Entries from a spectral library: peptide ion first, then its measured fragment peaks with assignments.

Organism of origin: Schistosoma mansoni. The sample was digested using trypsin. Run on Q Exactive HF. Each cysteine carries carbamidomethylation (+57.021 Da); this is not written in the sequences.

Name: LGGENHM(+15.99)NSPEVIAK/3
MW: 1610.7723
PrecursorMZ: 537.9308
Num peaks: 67
112.5923 14
116.1079 14
119.5209 16
120.0807 14
129.1022 193 y1-H2O
130.0859 91 y1-NH3
143.1174 224 a2
147.1124 140 y1
155.0810 82
157.1332 86
171.1122 37 b2
173.0914 294
174.2236 22
175.1182 70
185.1278 75
198.2572 53
198.2680 48
200.1384 69 a3
201.0866 514
201.1236 15 y2-NH3
207.6774 14
218.1493 177 y2
227.1024 58
260.1960 35
261.1185 15
272.1231 306
326.1705 50
331.2336 132 y3
339.2034 15
357.2119 32
396.1493 31
399.8267 67
399.8584 57
411.2574 18
418.2654 62
430.2998 38 y4
439.2556 20
459.2548 113
467.1998 22
470.2219 22
488.6464 21
501.6754 24
517.2610 24
527.2454 79
563.3184 24
633.5867 24
634.3391 55
656.3962 91 y6
673.3497 117
691.3609 999
717.8611 28
718.3448 37
779.3023 43
804.4438 320
832.4221 33
843.2999 43
857.4712 97 y8
875.4808 521
940.5072 43 y9-CH4SO
1004.5204 34
1029.9248 30
1069.4058 51
1168.4700 87
1217.5552 56 b12-CH4SO
1473.6427 40
1599.2970 169
1599.5649 54
Probability: 99%

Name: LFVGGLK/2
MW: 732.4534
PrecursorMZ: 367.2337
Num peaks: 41
70.0292 47
70.0658 26
72.0814 55 Imm-V
80.6956 14
80.6983 22
80.7018 21
84.0814 78 Imm-K-NH3
86.0968 999 Imm-L/I
120.0806 563 Imm-F
129.1019 156 y1-H2O
130.0863 63 y1-NH3
136.0756 276
143.1176 15
147.1124 156 y1
175.1187 47
197.8955 22
197.9071 14
214.1181 105 VGG internal
219.1485 52 FV-CO internal
228.1340 21 GGL internal
233.1646 408 a2
247.1439 22 FV internal
259.1401 10
260.1965 42 y2
261.1595 82 b2
276.1669 24
283.1434 58
294.1802 36
299.2073 112 y3-H2O
317.2175 70 y3
327.2032 32 VGGL internal
361.1853 41 FVGG internal
374.2390 337 y4
375.2033 27
406.2081 10
423.2348 149
446.2743 52 a5
473.3073 749 y5
474.2738 13 b5
570.3019 129
620.3756 290 y6
Probability: 99%

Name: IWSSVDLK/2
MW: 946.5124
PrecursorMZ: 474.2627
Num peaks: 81
69.0701 55
72.0811 228 Imm-V
74.0602 18
80.5033 40
80.5064 50
80.5110 20
84.0449 12
84.0810 65 Imm-K-NH3
86.0969 999 Imm-L/I
98.0602 13
110.0714 48
113.1073 18
116.0705 64
120.0807 79
129.1022 120 y1-H2O
130.0648 55
130.0860 52 y1-NH3
132.0807 51
136.0755 79
139.1232 86
141.1017 500
143.0815 61
143.1175 59
147.1126 145 y1
159.0915 148 Imm-W
159.1119 20 SV-CO internal
161.0919 62
167.0809 11
170.0591 10
171.0759 20
171.1117 17
171.1490 12
173.1284 40
175.0710 30 SS internal
175.1188 65
187.0860 65
187.1077 10 SV internal
189.0866 43
198.0941 43
201.1229 14
227.1536 22
228.0975 83
242.1866 23 y2-H2O
246.1076 19
256.1285 40
260.1962 278 y2
270.1445 14
272.1751 187 a2
274.1182 16 WS internal
300.1703 61 b2
302.1338 17 SVD internal
324.1909 11
331.1977 10
343.1394 13
371.1560 15
375.2225 110 y3
389.1648 156 SSVD internal
389.2511 35
398.7599 17
398.7860 21
398.8175 28
398.8636 15
450.4497 11
484.2399 55
502.2480 12
502.3356 53
502.8744 13
526.2325 12
541.2610 18
561.3228 79 y5
589.3663 320
630.3408 16 y6-H2O
631.0573 13
634.3589 20
648.3549 638 y6
702.4498 56
712.4334 17
759.4692 331
786.1799 15
816.4230 25 y7-H2O
834.4296 195 y7
Probability: 99%

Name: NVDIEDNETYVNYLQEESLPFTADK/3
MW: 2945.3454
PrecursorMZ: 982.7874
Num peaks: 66
214.1156 153 b2
217.1336 33
227.9901 15
235.5474 15
241.0818 49 EE-H2O internal
243.1525 17
244.1282 26 y2-H2O
244.2232 17
250.1193 37
259.0928 92 EE internal
262.1397 54 y2
270.4680 23
275.9551 17
303.3908 27
307.0004 19
312.1193 18 b3-NH3
329.1460 158 b3
333.1765 34 y3
346.1761 67 PFT internal
358.1239 30
367.1139 21
370.1248 23
372.1393 21
377.1812 30 YVN internal
387.1495 27 QEE internal
393.5093 21
393.5326 25
393.5554 62
393.5848 73
393.6188 61
393.6617 29
393.7177 43
393.7858 23
417.2117 21 PFTA internal
434.2257 128 y4
441.1992 22
487.1658 42
489.2499 31
501.1838 67
508.4362 27
532.2384 89 PFTAD internal
571.2724 29 b5
643.9974 23
655.1569 27
660.3349 45 y6-H2O
678.3438 999 y6
706.0989 29
785.3284 29
791.4314 98 y7
878.4609 181 y8
1007.5032 135 y9
1012.4186 29 b9-H2O
1031.4312 34
1068.4441 48
1136.5476 129 y10
1148.4758 36
1247.5776 88 y11-NH3
1264.6027 128 y11
1377.6875 46 y12
1574.1140 113
1574.3260 262
1574.6047 268
1575.0328 83
1822.6641 43
1968.9866 47
2507.0625 52
Probability: 99%